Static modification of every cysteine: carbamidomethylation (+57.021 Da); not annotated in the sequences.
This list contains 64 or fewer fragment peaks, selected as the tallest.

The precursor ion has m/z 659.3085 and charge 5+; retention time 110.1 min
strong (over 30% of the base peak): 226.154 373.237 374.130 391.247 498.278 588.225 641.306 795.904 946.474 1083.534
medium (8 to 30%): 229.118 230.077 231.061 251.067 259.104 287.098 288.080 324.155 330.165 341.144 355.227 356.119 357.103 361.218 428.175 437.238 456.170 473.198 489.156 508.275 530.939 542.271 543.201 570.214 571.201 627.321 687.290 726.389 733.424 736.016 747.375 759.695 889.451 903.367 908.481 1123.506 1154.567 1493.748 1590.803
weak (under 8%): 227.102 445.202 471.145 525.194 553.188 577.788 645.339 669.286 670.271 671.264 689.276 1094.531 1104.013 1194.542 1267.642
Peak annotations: int. PE at 227.102, int. DI at 229.118, int. ND at 230.077, int. DD at 231.061, int. SGN at 259.104, int. GND at 287.098, int. DDG at 288.080, int. PPE at 324.155, int. TDI at 330.165, b4-H2O at 356.119, b4-NH3 at 357.103, y3 at 361.218, b4 at 374.130, int. PPEI at 437.238, b5-H2O at 471.145, b5 at 489.156, y4 at 498.278, int. PPEIA at 508.275, y14³⁺ at 530.939, y9²⁺ at 542.271, b6-H2O at 570.214, b6-NH3 at 571.201, y10²⁺ at 577.788, b6 at 588.225, y5 at 627.321, int. PPEIAH at 645.339, b7-H2O at 671.264, b7 at 689.276, y6 at 726.389, y13²⁺ at 747.375, y14²⁺ at 795.904, y7 at 889.451, y8 at 946.474, y9 at 1083.534, y10 at 1154.567, y11 at 1267.642, y13 at 1493.748, y14 at 1590.803
Match: DSGNDVTDIADDGCPK[Acetyl]PPEIAHGYVEHSVR
Confidence: probable, 90%
Competing matches: none
Modified residues: acetylation on K16; Elemental formula: C138H210N40O52S; Theoretical neutral mass: 3291.4738 Da; Error: +9.8 ppm; From protein: Haptoglobin (HP, P00738); Location: 20-49; Species: Homo sapiens; Measured neutral mass: 3291.506 Da; Order not shown by the fragments: D1-N4, D8-K16, P18-E19, S28-R30

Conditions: organism=Homo sapiens. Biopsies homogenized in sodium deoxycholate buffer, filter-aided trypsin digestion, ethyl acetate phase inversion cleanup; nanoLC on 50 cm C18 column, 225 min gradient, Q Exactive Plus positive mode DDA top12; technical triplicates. Sample details: material: colon mucosa biopsy; clinical group: rheumatoid arthritis, gastrointestinal healthy; method: label-free LC-MS/MS, Q Exactive Plus, positive DDA. Precursor fragmentation: HCD.